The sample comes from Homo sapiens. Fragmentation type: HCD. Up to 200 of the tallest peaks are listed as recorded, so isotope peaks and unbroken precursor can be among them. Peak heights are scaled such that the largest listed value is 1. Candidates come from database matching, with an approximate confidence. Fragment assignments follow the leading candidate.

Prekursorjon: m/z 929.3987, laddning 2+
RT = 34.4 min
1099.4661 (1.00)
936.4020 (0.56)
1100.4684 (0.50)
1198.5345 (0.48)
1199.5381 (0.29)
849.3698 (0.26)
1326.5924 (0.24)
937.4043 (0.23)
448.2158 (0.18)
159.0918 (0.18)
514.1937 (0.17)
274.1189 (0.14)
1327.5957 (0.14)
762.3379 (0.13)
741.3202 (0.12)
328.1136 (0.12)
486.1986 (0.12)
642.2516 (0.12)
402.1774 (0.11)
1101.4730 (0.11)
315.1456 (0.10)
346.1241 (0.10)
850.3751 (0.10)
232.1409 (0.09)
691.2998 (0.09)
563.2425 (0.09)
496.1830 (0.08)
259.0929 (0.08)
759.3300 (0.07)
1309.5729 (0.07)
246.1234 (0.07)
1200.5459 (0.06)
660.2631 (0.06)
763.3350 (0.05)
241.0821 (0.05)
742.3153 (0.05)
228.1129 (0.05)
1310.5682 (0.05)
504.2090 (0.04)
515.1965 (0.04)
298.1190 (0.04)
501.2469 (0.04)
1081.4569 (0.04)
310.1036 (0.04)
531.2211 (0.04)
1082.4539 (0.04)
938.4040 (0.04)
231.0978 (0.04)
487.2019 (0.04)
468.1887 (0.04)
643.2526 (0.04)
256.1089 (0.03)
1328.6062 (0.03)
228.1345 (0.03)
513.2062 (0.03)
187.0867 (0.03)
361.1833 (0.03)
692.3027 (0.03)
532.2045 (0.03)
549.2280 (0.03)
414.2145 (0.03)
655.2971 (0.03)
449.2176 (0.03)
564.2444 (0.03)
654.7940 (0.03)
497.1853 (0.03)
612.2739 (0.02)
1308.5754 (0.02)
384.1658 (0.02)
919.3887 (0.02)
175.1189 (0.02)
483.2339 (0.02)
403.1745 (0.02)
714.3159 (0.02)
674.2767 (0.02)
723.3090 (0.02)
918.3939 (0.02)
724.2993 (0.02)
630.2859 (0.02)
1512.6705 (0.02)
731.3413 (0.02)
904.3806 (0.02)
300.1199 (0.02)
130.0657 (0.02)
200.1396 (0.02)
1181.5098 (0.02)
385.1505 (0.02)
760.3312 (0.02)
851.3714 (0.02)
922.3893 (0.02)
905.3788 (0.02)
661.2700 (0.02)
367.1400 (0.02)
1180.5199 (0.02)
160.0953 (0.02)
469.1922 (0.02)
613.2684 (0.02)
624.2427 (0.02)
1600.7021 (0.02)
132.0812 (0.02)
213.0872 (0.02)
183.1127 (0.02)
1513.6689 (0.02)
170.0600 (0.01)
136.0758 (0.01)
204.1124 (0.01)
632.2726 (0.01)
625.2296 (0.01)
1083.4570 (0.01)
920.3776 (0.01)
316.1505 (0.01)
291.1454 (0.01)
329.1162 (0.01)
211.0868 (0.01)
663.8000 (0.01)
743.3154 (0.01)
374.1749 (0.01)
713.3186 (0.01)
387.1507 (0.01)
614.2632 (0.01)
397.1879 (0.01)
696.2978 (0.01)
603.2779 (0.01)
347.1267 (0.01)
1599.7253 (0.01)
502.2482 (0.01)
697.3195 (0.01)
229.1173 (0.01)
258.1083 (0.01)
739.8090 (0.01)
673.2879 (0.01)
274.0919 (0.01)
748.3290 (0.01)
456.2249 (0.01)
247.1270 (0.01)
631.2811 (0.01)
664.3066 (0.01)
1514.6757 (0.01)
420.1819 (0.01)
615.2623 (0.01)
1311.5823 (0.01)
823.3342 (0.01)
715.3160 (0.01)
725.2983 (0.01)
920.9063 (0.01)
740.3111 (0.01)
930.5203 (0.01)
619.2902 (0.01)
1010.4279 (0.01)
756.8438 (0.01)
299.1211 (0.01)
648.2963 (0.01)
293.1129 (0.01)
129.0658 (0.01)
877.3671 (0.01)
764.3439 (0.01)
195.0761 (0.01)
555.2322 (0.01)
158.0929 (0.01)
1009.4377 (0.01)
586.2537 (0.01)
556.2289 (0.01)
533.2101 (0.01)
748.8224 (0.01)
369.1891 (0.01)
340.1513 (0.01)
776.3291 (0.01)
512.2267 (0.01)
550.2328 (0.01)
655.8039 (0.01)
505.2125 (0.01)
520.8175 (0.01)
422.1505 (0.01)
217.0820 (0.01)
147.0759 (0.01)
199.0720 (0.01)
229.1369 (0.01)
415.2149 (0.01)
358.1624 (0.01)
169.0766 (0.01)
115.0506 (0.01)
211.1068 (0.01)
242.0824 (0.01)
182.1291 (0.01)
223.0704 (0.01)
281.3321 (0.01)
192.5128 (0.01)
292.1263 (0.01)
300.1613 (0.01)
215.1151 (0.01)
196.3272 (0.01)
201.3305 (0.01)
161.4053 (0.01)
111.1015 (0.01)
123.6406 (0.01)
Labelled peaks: imm. Y at 136.08, y1-NH3 at 158.09, imm. W at 159.09, imm. W iso1 at 160.10, y1 at 175.12, int ES-H2O at 199.07, int QV-CO at 200.14, y2-NH3 at 215.12, int ES at 217.08, int QV at 228.13, int QV iso1 at 229.14, a2 at 231.10, y2 at 232.14, b2-H2O at 241.08, int SW-CO at 246.12, int SW-CO iso1 at 247.13, int SW-H2O at 256.11, b2 at 259.09, int SW at 274.12, int WQ at 315.15, int WQ iso1 at 316.15, b3-H2O at 328.11, b3-H2O iso1 at 329.12, b3 at 346.12, b3 iso1 at 347.13, y3 at 361.18, int SWQ-H2O at 384.17, int SWQ at 402.18, int WQV at 414.21, int WQV iso1 at 415.21, y4 at 448.22, y4 iso1 at 449.22, int SWQV at 501.25, int SWQV iso1 at 502.25, a4 at 504.21, a4 iso1 at 505.21, b4-H2O at 514.19, b4-H2O iso1 at 515.20, int ESWQ at 531.22, b4 at 532.20, b4 iso1 at 533.21, y5 at 563.24, y5 iso1 at 564.24, b5-H2O at 642.25, b5-H2O iso1 at 643.25, y12-H2O^2 at 654.79, y12-H2O^2 iso1 at 655.30, y12-H2O^2 iso2 at 655.80, b5 at 660.26, b5 iso1 at 661.27, y12^2 at 663.80, y12^2 iso1 at 664.31, y6-H2O at 673.29, y6-NH3 at 674.28, y6 at 691.30, y6 iso1 at 692.30, a6 at 731.34, b6-H2O at 741.32, y13-NH3^2 at 748.33, y13^2 at 756.84, b6 at 759.33, b6 iso1 at 760.33, y7 at 762.34, y7 iso1 at 763.34, y7 iso2 at 764.34, y8 at 849.37, y8 iso1 at 850.38, y8 iso2 at 851.37, b7-H2O at 904.38, b7-H2O iso1 at 905.38, y9-H2O at 918.39, b7 at 922.39, y9 at 936.40, y9 iso1 at 937.40, y9 iso2 at 938.40, y10-H2O at 1081.46, y10-H2O iso1 at 1082.45, y10-H2O iso2 at 1083.46, y10 at 1099.47, y10 iso1 at 1100.47, y10 iso2 at 1101.47, y11-H2O at 1180.52, y11-NH3 at 1181.51, y11 at 1198.53, y11 iso1 at 1199.54, y11 iso2 at 1200.55, y12-H2O at 1308.58, y12-NH3 at 1309.57, y12-NH3 iso1 at 1310.57, y12-NH3 iso2 at 1311.58, y12 at 1326.59, y12 iso1 at 1327.60, y12 iso2 at 1328.61, y13 at 1512.67, y13 iso1 at 1513.67, y13 iso2 at 1514.68
Possible sequences:
1. EESWQVYSSAQDSEGR - 99%
Monoisotopic mass: 1856.7813 Da; Precursor error: +0.8 ppm; Intensity explained: 84%; Cleavages seen: 14 of 15; Organism: Homo sapiens; Measured neutral mass: 1856.783 Da; Stretches of unproven order: none